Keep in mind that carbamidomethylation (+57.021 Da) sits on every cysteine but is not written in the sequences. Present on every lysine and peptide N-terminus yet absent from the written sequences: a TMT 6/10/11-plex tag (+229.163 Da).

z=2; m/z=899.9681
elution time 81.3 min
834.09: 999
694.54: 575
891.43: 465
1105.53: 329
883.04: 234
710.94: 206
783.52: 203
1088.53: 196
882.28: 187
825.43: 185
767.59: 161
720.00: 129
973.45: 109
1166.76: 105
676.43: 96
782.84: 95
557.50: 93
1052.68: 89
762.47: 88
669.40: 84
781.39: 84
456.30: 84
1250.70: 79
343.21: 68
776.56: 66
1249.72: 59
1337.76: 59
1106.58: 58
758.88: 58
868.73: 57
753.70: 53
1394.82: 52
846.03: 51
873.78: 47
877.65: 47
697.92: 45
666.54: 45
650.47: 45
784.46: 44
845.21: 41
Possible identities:
  IITHPNFNGNTLDN	firm
PTMs: only the fixed ones
Calculated monoisotopic mass: 1797.9213 Da
Precursor error: +0.2 ppm
Explained intensity: 61%
Backbone bonds with an ion: 8 of 13
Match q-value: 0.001
Source protein: Trypsin (P00761)
Protein positions: 78-91
Species: Sus scrofa
Cleavage: one end was not made by the enzyme
Stretches of unproven order: I1-I2, P5-F7, G9-N10, T11-L12
Ions assigned:
456.30	b2
557.50	b3
666.54	a4
669.40	b10++
676.43	b4-H2O
694.54	b4
720.00	b11++ or y13-H2O++
776.56	b12++
834.09	b13++
877.65	a6
891.43	precursor-H2O++
1052.68	b7
1088.53	y10-NH3
1105.53	y10
1106.58	y10 13C
1166.76	b8
1337.76	b10

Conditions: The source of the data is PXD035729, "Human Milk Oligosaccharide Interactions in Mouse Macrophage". The sample analysed here came from Mus musculus. Recorded for this sample: strain: RAW 264.7; material: macrophage cells; extract: streptavidin enrichment of probe-crosslinked proteins. The digestion used trypsin. Fragmentation | CID. Low-resolution MS/MS; allow 0.5 m/z on fragment masses.